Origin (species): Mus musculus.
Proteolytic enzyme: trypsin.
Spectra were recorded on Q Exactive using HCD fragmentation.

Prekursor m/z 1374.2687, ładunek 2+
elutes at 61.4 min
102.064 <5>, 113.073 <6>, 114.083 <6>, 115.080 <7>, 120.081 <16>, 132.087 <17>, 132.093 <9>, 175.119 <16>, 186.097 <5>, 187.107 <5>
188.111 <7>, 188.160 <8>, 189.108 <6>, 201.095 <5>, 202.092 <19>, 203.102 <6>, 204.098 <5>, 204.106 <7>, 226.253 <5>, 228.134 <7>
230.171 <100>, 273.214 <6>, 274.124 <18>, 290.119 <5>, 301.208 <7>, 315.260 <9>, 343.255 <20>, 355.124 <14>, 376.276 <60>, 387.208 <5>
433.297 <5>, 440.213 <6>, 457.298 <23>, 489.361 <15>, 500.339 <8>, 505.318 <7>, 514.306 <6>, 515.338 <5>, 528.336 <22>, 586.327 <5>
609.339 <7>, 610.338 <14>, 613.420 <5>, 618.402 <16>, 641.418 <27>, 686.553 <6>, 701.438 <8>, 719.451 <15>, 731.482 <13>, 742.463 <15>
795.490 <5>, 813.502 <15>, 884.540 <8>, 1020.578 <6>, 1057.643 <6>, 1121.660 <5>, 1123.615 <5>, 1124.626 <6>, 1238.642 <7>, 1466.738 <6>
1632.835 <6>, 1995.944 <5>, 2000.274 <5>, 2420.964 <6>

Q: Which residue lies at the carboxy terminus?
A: That is lysine (K).

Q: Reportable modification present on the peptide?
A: Yes. Modification list: a TMT 6/10/11-plex tag on the N-terminus, carbamidomethylation on C12 and a TMT 6/10/11-plex tag on K22.

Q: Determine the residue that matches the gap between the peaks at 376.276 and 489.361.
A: The observed gap, 113.085, agrees with the residue mass of leucine or isoleucine (L/I), 113.084.

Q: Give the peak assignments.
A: intact tag (230.17), y1 (376.28), b4 (641.42), b2 (457.30), b3 (528.34), b1 (343.26), b6 (813.50), y2 (489.36), b5 (742.46), y4 (719.45), a1 (315.26), b7 (884.54), a3 (500.34), y4-18 (701.44), y7 (1020.58), a4 (613.42), b6-18 (795.49), internal C[+57.0215]LI (387.21)

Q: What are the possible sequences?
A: [+229.1629]-INALTAASEAAC[+57.0215]LIVSVDETIK[+229.1629]
Match confidence: near certain

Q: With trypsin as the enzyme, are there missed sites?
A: None present.